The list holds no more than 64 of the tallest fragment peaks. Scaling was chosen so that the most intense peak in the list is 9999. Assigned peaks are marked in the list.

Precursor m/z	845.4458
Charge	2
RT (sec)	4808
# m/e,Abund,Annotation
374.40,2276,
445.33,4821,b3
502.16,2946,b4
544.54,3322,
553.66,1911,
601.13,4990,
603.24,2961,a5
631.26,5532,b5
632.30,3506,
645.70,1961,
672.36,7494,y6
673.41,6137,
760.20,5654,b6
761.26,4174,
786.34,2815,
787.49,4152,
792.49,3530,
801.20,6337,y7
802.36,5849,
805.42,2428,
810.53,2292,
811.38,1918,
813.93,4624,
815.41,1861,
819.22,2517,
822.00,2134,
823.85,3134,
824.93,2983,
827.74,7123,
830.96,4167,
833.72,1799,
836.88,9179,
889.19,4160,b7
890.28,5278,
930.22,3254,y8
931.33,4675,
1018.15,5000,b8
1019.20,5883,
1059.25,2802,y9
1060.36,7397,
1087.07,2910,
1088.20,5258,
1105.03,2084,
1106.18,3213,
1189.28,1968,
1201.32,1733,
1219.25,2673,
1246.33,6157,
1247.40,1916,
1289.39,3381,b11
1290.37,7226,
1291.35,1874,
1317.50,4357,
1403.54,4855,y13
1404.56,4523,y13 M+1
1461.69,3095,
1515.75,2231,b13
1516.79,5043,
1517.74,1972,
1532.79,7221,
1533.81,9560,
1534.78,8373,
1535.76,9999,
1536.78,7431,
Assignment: [TMT6plex]-GSAGEEEESLAILR (near certain)
PTMs: a TMT 6/10/11-plex tag on the N-terminus
Monoisotopic mass: 1688.8784 Da
Precursor error: -0.8 ppm
Bonds covered: 9 of 13
Observed mass: 1688.877 Da
Order not shown by the fragments: S2-A3, S9-A11

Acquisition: The sample under study is from Homo sapiens. Recorded for this sample: run type: fraction series; material: hiPSC-derived pancreatic endocrine cells and adult pancreatic islets (mixed in TMT pool); extract: basic pH reversed-phase peptide fraction. Proteolysis was carried out with trypsin. Spectra were acquired by CID fragmentation; the instrument was Orbitrap Fusion. Fragment m/z values are accurate only to about 0.5.